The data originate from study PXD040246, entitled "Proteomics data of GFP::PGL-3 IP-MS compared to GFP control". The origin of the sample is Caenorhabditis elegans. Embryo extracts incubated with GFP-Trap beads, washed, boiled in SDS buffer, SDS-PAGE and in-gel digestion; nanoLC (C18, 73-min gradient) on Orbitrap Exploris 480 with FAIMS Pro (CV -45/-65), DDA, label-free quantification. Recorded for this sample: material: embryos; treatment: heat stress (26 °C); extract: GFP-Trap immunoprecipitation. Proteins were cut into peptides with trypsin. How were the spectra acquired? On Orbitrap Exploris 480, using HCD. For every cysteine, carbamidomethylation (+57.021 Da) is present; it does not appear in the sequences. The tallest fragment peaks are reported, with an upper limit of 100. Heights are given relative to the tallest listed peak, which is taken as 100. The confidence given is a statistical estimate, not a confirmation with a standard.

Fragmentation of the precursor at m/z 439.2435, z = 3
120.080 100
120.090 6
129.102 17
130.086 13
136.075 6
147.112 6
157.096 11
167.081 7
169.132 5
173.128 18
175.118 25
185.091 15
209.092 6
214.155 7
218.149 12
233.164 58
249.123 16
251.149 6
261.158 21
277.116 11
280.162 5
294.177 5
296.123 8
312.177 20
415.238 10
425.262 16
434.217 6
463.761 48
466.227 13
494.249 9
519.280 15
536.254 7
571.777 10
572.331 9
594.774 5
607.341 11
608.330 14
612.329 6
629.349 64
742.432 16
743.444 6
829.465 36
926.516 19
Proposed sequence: LFEPSLGFIHR [0.99]
Calculated monoisotopic mass: 1314.7085 Da
Cleavages seen: 9 of 10
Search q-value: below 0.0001
Order not shown by the fragments: L1-F2
Identified fragments: 120.080 F immonium; 157.096 int(PS-CO); 167.081 int(PS-H2O); 175.118 y1; 185.091 int(PS); 233.164 a2; 249.123 int(FE-CO); 251.149 int(IH); 261.158 b2; 277.116 int(FE); 312.177 y2; 415.238 y7^2; 425.262 y3; 463.761 y8^2; 519.280 y9-H2O^2; 572.331 y4; 612.329 y5-NH3; 629.349 y5; 742.432 y6; 829.465 y7; 926.516 y8